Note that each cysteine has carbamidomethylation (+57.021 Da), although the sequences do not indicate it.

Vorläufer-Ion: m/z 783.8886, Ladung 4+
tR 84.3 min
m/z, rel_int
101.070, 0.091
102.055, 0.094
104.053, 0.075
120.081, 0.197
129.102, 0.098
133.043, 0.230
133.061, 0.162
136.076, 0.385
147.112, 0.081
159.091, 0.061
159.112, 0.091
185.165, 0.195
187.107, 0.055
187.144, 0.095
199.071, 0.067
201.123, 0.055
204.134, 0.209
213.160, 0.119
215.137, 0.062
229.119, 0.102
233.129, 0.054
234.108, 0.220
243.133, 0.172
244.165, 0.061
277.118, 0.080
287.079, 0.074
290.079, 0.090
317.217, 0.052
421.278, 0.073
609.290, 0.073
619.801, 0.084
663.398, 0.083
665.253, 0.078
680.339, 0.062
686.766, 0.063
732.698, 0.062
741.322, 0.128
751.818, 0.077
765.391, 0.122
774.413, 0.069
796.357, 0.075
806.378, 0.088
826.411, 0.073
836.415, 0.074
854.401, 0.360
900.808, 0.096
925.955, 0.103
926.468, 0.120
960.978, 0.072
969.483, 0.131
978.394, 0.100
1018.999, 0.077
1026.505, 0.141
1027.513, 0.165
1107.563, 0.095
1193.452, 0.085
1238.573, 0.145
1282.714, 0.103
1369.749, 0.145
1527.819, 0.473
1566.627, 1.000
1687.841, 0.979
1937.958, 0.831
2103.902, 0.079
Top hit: GSCEPPIILEVSYCGTSPEERPILMLGK 0.90
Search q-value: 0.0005
Source protein: Cytosol aminopeptidase (S-Lap8, Q7K5K9)
Protein positions: 269-296
Ions assigned: {"immonium E": 102.055, "immonium M": 104.053, "y1-H2O": 129.102, "immonium C(cam)": 133.043, "immonium Y": 136.076, "y1": 147.112, "y3++": 159.112, "y2-NH3": 187.107, "internal EV-CO": 201.123, "y2": 204.134, "internal LE-CO": 215.137, "internal EV": 229.119, "internal LE": 243.133, "b3-H2O": 287.079, "internal CE": 290.079, "y3": 317.217, "internal PPII": 421.278, "b7": 741.322, "a8": 826.411, "b8": 854.401, "y16++": 925.955, "y17++": 969.483, "y18++": 1018.999, "y11": 1282.714, "y12": 1369.749, "y14": 1527.819, "y15": 1687.841, "y17": 1937.958}

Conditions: The sample under study is from Drosophila melanogaster. Sample conditions: strain: w1118; material: sperm from seminal vesicles; time: 7 days old; medium: cornmeal medium. Digestion was done with trypsin. The instrument used was Q Exactive.